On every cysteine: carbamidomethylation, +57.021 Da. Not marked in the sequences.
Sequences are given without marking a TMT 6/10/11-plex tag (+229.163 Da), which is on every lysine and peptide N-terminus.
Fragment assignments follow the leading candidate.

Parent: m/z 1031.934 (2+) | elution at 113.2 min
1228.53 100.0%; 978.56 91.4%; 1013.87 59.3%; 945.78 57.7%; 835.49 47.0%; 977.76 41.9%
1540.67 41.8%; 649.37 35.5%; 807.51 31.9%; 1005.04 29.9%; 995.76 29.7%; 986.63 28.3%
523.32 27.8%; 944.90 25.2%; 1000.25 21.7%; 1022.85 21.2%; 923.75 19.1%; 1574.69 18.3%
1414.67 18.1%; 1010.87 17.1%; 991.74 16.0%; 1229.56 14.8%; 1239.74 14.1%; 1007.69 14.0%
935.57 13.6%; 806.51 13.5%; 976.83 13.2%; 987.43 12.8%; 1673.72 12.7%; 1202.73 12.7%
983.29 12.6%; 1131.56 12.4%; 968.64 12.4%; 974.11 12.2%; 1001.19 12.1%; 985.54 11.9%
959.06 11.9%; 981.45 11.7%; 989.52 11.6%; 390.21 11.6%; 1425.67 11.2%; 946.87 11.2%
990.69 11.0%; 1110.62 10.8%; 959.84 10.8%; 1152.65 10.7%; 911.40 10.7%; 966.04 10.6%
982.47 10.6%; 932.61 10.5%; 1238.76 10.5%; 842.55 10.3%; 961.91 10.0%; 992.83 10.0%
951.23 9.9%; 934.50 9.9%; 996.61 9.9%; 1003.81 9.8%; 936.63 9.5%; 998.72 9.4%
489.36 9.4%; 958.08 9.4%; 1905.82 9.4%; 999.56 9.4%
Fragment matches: 523.32 y4 | 911.40 y8 | 1131.56 y10 +GY | 1228.53 y11 +P | 1414.67 y12 +W | 1574.69 y13 +C | 1673.72 y14 +V | 390.21 b1 +C | 489.36 b2 +V | 649.37 b3 +C | 835.49 b4 +W | 932.61 b5 +P | 989.52 b6 +G | 1152.65 b7 +Y | 1239.74 b8 +S | 1425.67 b10 +GE | 1540.67 b11 +D | 807.51 a4 | 1022.85 precursor-H2O^2+ | 1229.56 y11 isotope
Rank 1: CVCWPGYSGEDCSTR, 99%
Chemical formula: C82[13C]4H128N23[15N]O29S3; Calculated mass: 2061.8546 Da; Backbone bonds with an ion: 10 of 14; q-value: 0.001; Precursor neutral mass: 2061.853 Da; Residues the ladder does not order: G9-E10, C12-R15

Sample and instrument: The sample material stems from Mus musculus. Peptides were generated by digestion with trypsin. Tandem mass spectra were obtained on Orbitrap Fusion Lumos by means of CID fragmentation. The fragment scans are low resolution (about ±0.5 m/z).